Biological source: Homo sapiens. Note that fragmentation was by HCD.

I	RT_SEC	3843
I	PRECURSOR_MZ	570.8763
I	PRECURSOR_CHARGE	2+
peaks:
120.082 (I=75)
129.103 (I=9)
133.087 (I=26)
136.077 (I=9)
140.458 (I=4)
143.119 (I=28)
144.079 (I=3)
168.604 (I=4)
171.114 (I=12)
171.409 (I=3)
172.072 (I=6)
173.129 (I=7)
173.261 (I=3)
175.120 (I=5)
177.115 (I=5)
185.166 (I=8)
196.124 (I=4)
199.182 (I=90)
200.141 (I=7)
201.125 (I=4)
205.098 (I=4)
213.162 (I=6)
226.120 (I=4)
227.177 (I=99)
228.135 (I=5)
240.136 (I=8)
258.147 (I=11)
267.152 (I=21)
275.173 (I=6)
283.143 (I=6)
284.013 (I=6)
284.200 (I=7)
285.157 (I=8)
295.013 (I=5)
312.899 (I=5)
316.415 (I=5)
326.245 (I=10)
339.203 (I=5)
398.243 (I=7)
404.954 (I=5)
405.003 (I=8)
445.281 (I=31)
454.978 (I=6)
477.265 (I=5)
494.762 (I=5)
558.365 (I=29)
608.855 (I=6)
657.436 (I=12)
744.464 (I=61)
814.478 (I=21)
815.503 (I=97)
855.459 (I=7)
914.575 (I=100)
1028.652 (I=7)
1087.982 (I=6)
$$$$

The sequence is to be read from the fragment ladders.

Converting the precursor at m/z 570.8763 (2+) to neutral mass gives 1139.738 Da.

y ions, from the C-terminus, starting at water plus a proton (19.018):
y2 275.173: +256.155 = a gap that fits K + Q (order open)
y4 445.281: +170.108 = a gap that fits A + V, or G + L/I (order open)
y5 558.365: +113.084 = L/I
y6 657.436: +99.071 = V
y7 744.464: +87.028 = S
y8 815.503: +71.039 = A
y9 914.575: +99.072 = V
Subtracting the last y ion from MH+: 226.17 = a mass that would fit L/I + L/I

b ions: N-terminus first, starting mass one proton (1.007):
b2 227.177: +226.170 = a mass that would fit L/I + L/I
b3 326.245: +99.068 = V

Together the steps give (226.170 Da)VASVL(170.108 Da)(256.155 Da), with each open stretch written as its mass. Any L could be I.

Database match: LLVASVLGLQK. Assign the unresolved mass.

LL accounts for the 226.170 gap (calc. 226.168).
GL accounts for the 170.108 gap (calc. 170.106).
QK accounts for the 256.155 gap (calc. 256.154).
Peptide mass: 1139.728 Da (calculated).

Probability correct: 99%
Annotation: y(2) 275.173 | y(4) 445.281 | y(5) 558.365 | y(6) 657.436 | y(7) 744.464 | y(8) 815.503 | y(9) 914.575 | b(2) 227.177 | b(3) 326.245 | y(1)-H2O 129.103 | y(2)-NH3 258.147 | a(2) 199.182 | internal VA-CO 143.119 | internal VA 171.114 | internal LV-CO 185.166 | internal LV 213.162 | internal LVA 284.200